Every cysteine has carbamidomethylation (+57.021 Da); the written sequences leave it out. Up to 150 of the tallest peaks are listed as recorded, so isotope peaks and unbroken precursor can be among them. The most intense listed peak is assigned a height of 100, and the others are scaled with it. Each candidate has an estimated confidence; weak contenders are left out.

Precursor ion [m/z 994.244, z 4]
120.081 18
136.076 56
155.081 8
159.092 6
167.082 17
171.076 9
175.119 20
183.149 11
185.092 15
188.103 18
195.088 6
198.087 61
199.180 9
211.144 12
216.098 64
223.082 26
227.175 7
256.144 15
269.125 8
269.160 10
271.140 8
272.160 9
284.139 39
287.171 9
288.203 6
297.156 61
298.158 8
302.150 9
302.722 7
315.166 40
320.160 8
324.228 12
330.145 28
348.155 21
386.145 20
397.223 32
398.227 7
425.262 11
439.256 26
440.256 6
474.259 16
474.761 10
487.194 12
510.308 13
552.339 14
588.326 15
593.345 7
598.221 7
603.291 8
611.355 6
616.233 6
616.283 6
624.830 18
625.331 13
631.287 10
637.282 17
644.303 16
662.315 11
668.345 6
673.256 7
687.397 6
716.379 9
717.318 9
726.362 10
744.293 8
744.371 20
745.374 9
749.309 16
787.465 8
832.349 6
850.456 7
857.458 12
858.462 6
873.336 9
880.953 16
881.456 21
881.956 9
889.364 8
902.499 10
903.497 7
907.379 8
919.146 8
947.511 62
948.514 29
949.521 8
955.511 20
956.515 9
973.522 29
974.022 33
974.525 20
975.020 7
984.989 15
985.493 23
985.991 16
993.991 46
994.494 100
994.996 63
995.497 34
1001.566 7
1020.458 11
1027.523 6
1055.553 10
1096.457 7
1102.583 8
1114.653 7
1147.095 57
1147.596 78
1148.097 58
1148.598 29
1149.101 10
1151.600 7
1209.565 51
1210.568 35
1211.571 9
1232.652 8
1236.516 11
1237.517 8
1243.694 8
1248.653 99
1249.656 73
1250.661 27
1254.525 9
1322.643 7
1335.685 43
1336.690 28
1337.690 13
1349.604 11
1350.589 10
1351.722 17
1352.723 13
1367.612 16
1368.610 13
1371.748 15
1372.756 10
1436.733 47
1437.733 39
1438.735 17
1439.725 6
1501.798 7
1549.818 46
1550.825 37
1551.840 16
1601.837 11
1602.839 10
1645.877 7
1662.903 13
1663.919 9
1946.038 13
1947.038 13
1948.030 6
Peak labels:
1248.653: y10
1147.596: y19 2+ iso1
1249.656: y10 iso1
216.098: b2
947.511: y7
297.156: b3-H2O
198.087: b2-H2O
1148.097: y19 2+ iso2
1147.095: y19 2+
136.076: immonium Y
1436.733: y12
1549.818: y13
1335.685: y11
315.166: b3
1437.733: y12 iso1
284.139: PW internal
1550.825: y13 iso1
974.022: y16 2+ iso1
397.223: PWI internal
948.514: y7 iso1
1148.598: y19 2+ iso3
973.522: y16 2+
330.145: PSY-H2O internal
1336.690: y11 iso1
1250.661: y10 iso2
348.155: PSY internal
175.119: y1
744.371: PSYPWI internal
974.525: y16 2+ iso2
120.081: immonium F
624.830: y10 2+
188.103: a2
1438.735: y12 iso2
167.082: PS-H2O internal
474.259: y7 2+
1551.840: y13 iso2
644.303: b6-H2O
588.326: y4
256.144: PW-CO internal
185.092: PS internal
1662.903: y14
1947.038: y16 iso1
625.331: y10 2+ iso1
510.308: PWIL internal
1337.690: y11 iso2
1946.038: y16
211.144: LP internal
425.262: y3
183.149: LP-CO internal
662.315: b6
631.287: PSYPW internal
474.761: y7 2+ iso1
199.180: IL-CO internal
1663.919: y14 iso1
302.150: PGF internal
287.171: a3
272.160: TGL internal
745.374: PSYPWI internal iso1
269.125: PGN internal
298.158: b3-H2O iso1
155.081: PG internal
949.521: y7 iso2
1151.600: y9
975.020: y16 2+ iso3
227.175: IL internal
1645.877: y14-NH3
850.456: y6
398.227: PWI internal iso1
288.203: y2
611.355: PWILT internal
1948.030: y16 iso2
159.092: immonium W
668.345: y11 2+
687.397: y5
Leading candidate: NTVPSYPGNTYTDTGLPSYPWILTSPGFPYVYHIR [probable, 90%]
Calculated mass: 3972.9363 Da
Intensity explained: 62%
Backbone bonds with an ion: 18 of 34
From protein: Proline-rich protein 27 (PRR27, Q6MZM9)
Neutral mass: 3972.947 Da
Stretches of unproven order: N1-T2, P4-Y6, P7-L16, P17-Y19, P20-W21, G27-F28

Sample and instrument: Taxonomy: Homo sapiens. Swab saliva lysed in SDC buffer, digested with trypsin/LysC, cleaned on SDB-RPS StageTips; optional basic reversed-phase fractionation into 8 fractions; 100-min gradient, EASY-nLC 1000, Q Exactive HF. The sample: material: saliva; clinical group: healthy; fraction: 2. The fragments were produced by HCD.